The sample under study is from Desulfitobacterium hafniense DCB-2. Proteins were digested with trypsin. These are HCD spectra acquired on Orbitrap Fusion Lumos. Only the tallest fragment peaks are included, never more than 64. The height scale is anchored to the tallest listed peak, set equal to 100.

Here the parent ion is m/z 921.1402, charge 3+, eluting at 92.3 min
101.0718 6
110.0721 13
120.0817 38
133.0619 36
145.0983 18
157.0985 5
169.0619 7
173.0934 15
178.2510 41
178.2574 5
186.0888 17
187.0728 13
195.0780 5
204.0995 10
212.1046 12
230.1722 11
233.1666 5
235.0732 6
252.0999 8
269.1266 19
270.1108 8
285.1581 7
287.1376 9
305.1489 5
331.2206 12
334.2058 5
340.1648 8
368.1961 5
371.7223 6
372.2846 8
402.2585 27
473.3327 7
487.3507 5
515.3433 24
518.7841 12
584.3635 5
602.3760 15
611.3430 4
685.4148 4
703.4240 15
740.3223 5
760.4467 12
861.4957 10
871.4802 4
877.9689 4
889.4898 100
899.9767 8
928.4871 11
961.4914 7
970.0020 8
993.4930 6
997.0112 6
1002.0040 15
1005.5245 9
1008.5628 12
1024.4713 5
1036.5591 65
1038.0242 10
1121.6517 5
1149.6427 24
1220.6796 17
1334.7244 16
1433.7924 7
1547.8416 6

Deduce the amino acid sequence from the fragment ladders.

The precursor, m/z 921.1402 with charge state 3+, has neutral mass 2760.399 Da.

y ladder, starting at 19.018 for water plus a proton, read from the C-terminus:
y1 133.0619: +114.0441 = N
y2 204.0995: +71.0376 = A
y3 305.1489: +101.0494 = T
Subtract the last y ion from the whole peptide (MH+): 2456.26 = residues not identified by this step

b fragments, read from the N-terminus, starting with one proton (1.007):
b1 331.2206: +330.2133 = T with the terminal +229.16
b2 402.2585: +71.0379 = A
b3 515.3433: +113.0848 = L/I
b4 602.3760: +87.0327 = S
b5 703.4240: +101.0480 = T
b6 760.4467: +57.0227 = G
b7 889.4898: +129.0431 = E
b8 1036.5591: +147.0693 = F
b9 1149.6427: +113.0836 = L/I
b10 1220.6796: +71.0369 = A
b11 1334.7244: +114.0448 = N
b12 1433.7924: +99.0680 = V
b13 1547.8416: +114.0492 = N

From b 1547.8416, y 305.1489 and the neutral mass: 909.42 = residues not identified by this step

These singly charged ions give only part of the sequence: [+229.1629]-TALSTGEFLANVN[909.42]TAN. L = Leu or Ile.

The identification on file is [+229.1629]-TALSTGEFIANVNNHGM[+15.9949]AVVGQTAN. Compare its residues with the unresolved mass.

909.42 = NHGM[+15.9949]AVVGQ (calculated 909.413)
Calculated mass 2760.370 Da; observed 2760.399 Da.

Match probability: 99%
Peak identities:
101.0718 imm(Q)
110.0721 imm(H)
120.0817 imm(F)
133.0619 y(1)
145.0983 int TA-CO
157.0985 int VG
173.0934 int TA
186.0888 y(2)-H2O
187.0728 y(2)-NH3
204.0995 y(2)
230.1722 tag ion
285.1581 int ANV
287.1376 y(3)-H2O
305.1489 y(3)
331.2206 b(1)
402.2585 b(2)
487.3507 a(3)
515.3433 b(3)
584.3635 b(4)-H2O
602.3760 b(4)
685.4148 b(5)-H2O
703.4240 b(5)
760.4467 b(6)
861.4957 a(7)
871.4802 b(7)-H2O
889.4898 b(7)
899.9767 b(15)^2+
928.4871 b(16)^2+
993.4930 b(17)-NH3^2+
1002.0040 b(17)^2+
1008.5628 a(8)
1036.5591 b(8)
1121.6517 a(9)
1149.6427 b(9)
1220.6796 b(10)
1334.7244 b(11)
1433.7924 b(12)
1547.8416 b(13)